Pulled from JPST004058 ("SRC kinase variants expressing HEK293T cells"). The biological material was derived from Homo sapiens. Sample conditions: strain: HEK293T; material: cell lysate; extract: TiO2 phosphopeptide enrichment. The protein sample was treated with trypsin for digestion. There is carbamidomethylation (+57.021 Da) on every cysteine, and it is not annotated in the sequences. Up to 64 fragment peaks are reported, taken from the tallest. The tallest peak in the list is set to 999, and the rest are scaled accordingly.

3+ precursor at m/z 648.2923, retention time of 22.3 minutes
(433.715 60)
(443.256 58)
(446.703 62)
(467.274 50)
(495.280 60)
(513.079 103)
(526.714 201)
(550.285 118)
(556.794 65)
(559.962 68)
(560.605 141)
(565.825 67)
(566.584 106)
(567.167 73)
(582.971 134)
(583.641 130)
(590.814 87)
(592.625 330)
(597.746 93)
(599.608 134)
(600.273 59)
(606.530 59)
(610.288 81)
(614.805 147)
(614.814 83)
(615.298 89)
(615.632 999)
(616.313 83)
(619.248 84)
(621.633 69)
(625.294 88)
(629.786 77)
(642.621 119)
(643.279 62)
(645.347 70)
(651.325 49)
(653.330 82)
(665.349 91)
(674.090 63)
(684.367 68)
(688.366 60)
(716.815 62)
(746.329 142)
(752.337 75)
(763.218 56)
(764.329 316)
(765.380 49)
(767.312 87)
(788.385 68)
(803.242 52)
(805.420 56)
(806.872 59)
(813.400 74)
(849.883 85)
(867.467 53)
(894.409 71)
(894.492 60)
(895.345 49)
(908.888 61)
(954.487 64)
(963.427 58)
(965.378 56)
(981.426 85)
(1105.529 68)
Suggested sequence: S[+79.9663]PRIT[+79.9663]PPAAKPGS[+79.9663]PQAK
Chance of being right: 40%
Alternatives: SPGGSGCSSRGSGPRLS[+79.9663]TR (confidence 5%)
The evidence is split between these peptides.
Measured neutral mass: 1941.855 Da
Peaks accounted for, assuming the first: 443.256 is y4, 565.825 is y12-H3PO4(2+), 592.625 is y16(3+), 614.805 is y12(2+), 615.632 is precursor-H3PO4(3+), 629.786 is b11-H2O(2+), 642.621 is precursor-NH3(3+), 746.329 is y7-H2O, 764.329 is y7, 849.883 is b16-H3PO4(2+)